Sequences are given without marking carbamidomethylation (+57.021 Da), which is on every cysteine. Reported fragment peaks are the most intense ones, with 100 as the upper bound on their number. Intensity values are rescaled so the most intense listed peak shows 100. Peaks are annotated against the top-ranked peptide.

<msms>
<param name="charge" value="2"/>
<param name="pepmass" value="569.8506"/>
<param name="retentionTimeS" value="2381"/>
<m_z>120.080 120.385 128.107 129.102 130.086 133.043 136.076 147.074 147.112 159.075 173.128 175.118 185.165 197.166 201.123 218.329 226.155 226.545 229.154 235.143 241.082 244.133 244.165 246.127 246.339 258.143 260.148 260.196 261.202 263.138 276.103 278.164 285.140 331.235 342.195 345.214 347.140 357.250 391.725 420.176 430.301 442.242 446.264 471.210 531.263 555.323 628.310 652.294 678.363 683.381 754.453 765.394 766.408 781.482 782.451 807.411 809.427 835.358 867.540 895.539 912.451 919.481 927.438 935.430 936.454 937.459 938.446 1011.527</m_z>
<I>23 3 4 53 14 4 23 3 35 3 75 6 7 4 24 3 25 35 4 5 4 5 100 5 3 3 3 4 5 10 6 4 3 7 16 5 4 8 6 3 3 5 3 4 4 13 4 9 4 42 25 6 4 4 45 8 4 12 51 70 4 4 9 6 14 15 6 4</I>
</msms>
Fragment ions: y1+ at 147.112, y2+ at 244.165, y3+ at 357.250, b4+ at 442.242, b5+ at 555.323, b5++ at 278.164, b6+ at 683.381, b6++ at 342.195, b7+ at 782.451, b7++ at 391.725, b8+ at 895.539, y1-H2O+ at 129.102, y1-NH3+ at 130.086, y2-H2O+ at 226.155, a7+ at 754.453, a8+ at 867.540
Candidate sequences: {"RGEVIQVLPK": 0.99}
Modifications: none
Formula: C51H91N15O14
Matched intensity: 55%
Bond coverage: 6 of 9
Protein's organism: Fervidobacterium changbaicum
Measured neutral mass: 1137.687 Da

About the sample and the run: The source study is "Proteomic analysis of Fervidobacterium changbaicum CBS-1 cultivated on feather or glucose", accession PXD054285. Derived from Fervidobacterium changbaicum. Digested with trypsin. Instrument used: Orbitrap Exploris 480.